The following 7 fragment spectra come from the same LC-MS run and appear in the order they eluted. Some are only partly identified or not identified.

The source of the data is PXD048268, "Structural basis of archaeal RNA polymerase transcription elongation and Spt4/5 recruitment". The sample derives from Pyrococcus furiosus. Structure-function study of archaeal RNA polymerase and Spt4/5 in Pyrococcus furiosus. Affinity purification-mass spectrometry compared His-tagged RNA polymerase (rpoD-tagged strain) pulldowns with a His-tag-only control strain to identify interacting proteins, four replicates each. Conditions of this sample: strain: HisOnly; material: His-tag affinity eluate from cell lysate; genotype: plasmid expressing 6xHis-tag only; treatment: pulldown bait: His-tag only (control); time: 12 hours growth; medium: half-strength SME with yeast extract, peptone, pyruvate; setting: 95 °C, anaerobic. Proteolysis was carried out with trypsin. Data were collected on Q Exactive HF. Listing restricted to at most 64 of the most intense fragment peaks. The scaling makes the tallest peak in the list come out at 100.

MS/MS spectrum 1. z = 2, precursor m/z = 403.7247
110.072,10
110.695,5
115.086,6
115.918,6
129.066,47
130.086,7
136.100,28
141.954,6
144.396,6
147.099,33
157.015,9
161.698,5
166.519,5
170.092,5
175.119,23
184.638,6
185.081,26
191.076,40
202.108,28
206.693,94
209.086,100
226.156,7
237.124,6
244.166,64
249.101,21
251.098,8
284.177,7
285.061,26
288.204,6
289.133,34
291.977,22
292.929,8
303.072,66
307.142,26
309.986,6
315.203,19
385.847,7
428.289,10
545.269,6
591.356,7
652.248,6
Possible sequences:
1. GGTYLAPK - strong, 85%
Protein: UPF0284 protein PF0303 (PF0303, Q8U3Z6) | Protein positions: 82-89 | Organism: Pyrococcus furiosus | Precursor neutral mass: 805.435 Da
Assignments: y2+ = 244.166, y3+ = 315.203, y4+ = 428.289, y1-NH3+ = 130.086, y2-H2O+ = 226.156, y5+ = 591.356, b6-H2O+ = 545.269

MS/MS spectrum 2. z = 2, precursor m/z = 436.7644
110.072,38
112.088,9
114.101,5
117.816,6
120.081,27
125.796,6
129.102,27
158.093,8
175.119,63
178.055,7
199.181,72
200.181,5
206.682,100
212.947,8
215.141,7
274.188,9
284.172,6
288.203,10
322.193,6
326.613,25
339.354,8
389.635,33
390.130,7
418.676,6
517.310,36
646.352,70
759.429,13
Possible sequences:
1. IIEGATIR - strong, 90%
Protein: Water stress and hypersensitive response domain-containing protein (PF0131, Q8U4F7) | Protein positions: 233-240 | Organism: Pyrococcus furiosus | Precursor neutral mass: 871.514 Da
Assignments: a2+ = 199.181, y6+ = 646.352, y1+ = 175.119, y5+ = 517.310, y2+ = 288.203, immonium R-NH3 = 112.088, y1-NH3+ = 158.093, int TI = 215.141

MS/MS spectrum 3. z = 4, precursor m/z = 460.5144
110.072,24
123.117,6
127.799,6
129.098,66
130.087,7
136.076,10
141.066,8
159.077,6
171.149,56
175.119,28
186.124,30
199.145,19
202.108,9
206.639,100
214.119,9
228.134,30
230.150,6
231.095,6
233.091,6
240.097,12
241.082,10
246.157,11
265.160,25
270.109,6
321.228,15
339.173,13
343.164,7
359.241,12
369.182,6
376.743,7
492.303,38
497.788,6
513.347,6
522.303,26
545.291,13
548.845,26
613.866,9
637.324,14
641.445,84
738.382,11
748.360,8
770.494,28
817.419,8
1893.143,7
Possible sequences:
1. VVGTEQELNVEPIKRK - strong, 90%
Protein: Translation initiation factor 2 subunit gamma (eif2g, Q8U082) | Protein positions: 336-351 | Organism: Pyrococcus furiosus | Precursor neutral mass: 1838.028 Da
Assignments: y5+ = 641.445, a2+ = 171.149, y8++ = 492.303, y6+ = 770.494, y9++ = 548.845, b2+ = 199.145, y5++ = 321.228, y6-H2O++ = 376.743, int NVE = 343.164, y1-NH3+ = 130.087

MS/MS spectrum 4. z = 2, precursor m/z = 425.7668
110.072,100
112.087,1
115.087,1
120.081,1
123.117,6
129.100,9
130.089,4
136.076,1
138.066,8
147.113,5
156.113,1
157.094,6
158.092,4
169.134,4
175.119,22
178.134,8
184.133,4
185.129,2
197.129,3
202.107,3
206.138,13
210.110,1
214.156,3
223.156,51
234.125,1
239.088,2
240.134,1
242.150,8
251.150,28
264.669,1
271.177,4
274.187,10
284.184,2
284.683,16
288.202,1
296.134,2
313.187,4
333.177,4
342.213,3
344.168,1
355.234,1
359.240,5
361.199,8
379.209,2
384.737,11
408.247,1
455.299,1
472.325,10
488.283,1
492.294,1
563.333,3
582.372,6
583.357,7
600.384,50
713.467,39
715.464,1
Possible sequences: unidentified
Precursor neutral mass: 849.519 Da

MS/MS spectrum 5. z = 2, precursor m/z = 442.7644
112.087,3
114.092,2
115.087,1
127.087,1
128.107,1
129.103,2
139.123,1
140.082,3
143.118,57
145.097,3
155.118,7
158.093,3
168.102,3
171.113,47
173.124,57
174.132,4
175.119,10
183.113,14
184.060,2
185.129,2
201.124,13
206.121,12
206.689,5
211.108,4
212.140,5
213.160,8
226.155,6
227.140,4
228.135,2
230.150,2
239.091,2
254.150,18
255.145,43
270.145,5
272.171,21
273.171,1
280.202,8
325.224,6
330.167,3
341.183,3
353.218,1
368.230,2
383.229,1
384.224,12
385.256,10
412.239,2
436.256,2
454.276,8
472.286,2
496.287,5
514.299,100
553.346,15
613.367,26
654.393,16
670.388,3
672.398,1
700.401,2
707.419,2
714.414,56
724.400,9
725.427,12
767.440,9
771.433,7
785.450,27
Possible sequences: not identified
Precursor neutral mass: 883.514 Da

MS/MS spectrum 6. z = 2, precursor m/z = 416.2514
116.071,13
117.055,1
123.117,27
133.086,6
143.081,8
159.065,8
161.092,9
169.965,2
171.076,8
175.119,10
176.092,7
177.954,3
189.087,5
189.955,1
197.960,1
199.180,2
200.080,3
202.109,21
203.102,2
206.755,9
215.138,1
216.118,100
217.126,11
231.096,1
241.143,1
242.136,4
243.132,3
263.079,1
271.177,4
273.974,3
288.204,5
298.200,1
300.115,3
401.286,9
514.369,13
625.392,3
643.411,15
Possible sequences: no peptide assigned
Precursor neutral mass: 830.488 Da

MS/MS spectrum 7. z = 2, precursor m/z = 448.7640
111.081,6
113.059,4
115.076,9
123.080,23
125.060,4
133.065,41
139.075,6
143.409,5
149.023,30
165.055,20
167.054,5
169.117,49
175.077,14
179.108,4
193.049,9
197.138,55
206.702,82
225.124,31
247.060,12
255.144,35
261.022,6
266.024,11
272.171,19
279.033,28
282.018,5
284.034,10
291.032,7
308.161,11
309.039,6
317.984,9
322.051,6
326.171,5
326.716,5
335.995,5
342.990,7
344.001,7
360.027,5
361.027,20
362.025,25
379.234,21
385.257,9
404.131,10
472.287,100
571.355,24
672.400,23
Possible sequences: not identified
Precursor neutral mass: 895.513 Da